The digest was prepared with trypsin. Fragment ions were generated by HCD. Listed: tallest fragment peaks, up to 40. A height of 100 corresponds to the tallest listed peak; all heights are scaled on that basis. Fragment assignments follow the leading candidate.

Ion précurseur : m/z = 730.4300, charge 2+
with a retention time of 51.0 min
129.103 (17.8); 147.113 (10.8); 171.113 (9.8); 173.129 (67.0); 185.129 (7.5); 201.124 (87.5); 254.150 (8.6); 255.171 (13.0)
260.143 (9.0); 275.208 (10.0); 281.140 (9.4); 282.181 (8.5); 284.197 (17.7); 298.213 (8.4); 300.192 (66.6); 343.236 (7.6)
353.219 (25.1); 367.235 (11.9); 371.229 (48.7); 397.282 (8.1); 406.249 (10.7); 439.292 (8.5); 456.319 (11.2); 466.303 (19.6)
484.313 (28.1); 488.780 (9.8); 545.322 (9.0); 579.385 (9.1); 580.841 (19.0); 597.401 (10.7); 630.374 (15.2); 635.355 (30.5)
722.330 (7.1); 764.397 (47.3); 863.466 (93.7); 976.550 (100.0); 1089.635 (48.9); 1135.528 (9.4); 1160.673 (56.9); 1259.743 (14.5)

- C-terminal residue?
  K = lysine.

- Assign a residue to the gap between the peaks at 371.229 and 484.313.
  The step is 113.084; leucine or isoleucine (L/I) has residue mass 113.084 and matches it.

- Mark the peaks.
  y1 147.113, y2 275.208, y3 406.249, y5 635.355, y6 764.397, y7 863.466, y8 976.550, y8++ 488.780, y9 1089.635, y9++ 545.322, y10 1160.673, y10++ 580.841, y11 1259.743, y11++ 630.374, b2 201.124, b3 300.192, b4 371.229, b5 484.313, b6 597.401, y1-H2O 129.103, b3-H2O 282.181, b4-H2O 353.219, b5-H2O 466.303, b6-H2O 579.385, a2 173.129, a4 343.236, a5 456.319, internal VA 171.113, internal AL 185.129, internal MK 260.143, internal LVA 284.197, internal ALL 298.213, internal LVAL 397.282

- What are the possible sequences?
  {"SLVALLVETQMKK": 0.99}

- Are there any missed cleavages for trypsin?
  missed=1; after K12.

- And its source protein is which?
  SWI/SNF complex subunit SMARCC1 (SMARCC1, Q92922), residues 894 to 906 (not unique: other genes encoding it, 1).